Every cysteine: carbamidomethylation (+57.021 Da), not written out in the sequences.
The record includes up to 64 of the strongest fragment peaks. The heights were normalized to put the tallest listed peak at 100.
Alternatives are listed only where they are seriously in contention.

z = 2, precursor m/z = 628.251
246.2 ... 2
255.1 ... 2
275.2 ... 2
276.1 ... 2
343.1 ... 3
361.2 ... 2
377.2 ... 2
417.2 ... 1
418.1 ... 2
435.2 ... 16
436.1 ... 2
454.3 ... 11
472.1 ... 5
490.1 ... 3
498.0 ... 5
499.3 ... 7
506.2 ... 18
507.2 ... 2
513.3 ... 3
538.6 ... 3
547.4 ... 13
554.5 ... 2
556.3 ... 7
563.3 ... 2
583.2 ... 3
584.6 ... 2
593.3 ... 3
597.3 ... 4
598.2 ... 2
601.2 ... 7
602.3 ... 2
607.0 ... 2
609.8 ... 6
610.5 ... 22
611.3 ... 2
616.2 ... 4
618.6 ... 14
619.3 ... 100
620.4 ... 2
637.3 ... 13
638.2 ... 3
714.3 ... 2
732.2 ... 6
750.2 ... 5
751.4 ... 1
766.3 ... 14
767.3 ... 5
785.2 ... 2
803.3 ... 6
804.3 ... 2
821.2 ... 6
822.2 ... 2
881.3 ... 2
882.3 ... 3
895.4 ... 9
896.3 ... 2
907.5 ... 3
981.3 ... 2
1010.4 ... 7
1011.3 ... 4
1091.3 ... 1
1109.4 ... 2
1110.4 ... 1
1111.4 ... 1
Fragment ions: 275.2 [y2], 435.2 [y3], 506.2 [y4], 637.3 [y5], 766.3 [y6], 895.4 [y7], 1010.4 [y8], 556.3 [y9++], 361.2 [b4], 490.1 [b5], 750.2 [b7], 821.2 [b8], 981.3 [b9], 1109.4 [b10], 547.4 [y9-H2O++], 343.1 [b4-H2O], 472.1 [b5-H2O], 601.2 [b6-H2O], 732.2 [b7-H2O], 803.3 [b8-H2O], 1091.3 [b10-H2O], 619.3 [prec-H2O++], 436.1 [y3 M+1], 507.2 [y4 M+1], 602.3 [b6-H2O M+1], 638.2 [y5 M+1], 767.3 [y6 M+1], 804.3 [b8-H2O M+1], 822.2 [b8 M+1], 896.3 [y7 M+1], 1011.3 [y8 M+1], 1110.4 [b10 M+1]
Hits:
1. SGTDEEMACQK (secure, 99%)
Molecular formula: C47H78N14O22S2
Share of listed intensity explained: 69%
Protein match: Caspase-3 (Casp3, P70677)
Species: Mus musculus
Precursor neutral mass: 1254.487 Da

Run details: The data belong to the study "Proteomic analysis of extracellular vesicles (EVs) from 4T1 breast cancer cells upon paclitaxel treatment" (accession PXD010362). The sample was prepared from Mus musculus. The sample: strain: 4T1; material: extracellular vesicles; treatment: vehicle (cremophor); time: 72 h; medium: EV-depleted medium with 5% FBS. The measurements were made on LTQ Orbitrap Elite. MS2 resolution: low (0.5 m/z tolerance).